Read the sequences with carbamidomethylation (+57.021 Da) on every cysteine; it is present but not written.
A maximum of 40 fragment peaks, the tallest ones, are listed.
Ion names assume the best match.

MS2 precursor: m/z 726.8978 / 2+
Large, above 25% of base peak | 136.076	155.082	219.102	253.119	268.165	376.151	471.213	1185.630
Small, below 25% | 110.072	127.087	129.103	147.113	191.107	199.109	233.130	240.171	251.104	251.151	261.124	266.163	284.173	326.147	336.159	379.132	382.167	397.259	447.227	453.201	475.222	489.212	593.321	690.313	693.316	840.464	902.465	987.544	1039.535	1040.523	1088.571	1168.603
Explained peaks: y1 = 147.11, y2 = 284.17, y3 = 397.26, y7 = 840.46, y8 = 987.54, y9 = 1088.57, y10 = 1185.63, y10^2 = 593.32, b2 = 155.08, b3 = 268.17, y1-18 = 129.10, y2-18 = 266.16, y10-17 = 1168.60, a2 = 127.09, a3 = 240.17, internal-PT = 199.11, internal-LH = 251.15, internal-TFS = 336.16, internal-PTFSQE = 690.31, H immonium = 110.07
Plausible peptides:
- PGLPTFSQEVLHK (prob. 99%)
PTMs: none
Chemical formula: C67H105N17O19
Monoisotopic mass: 1451.7773 Da
Precursor error: +2.6 ppm
Species: Homo sapiens

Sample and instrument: The sample under study is from Homo sapiens. Digestion of the proteins employed trypsin. The method of fragmentation was HCD.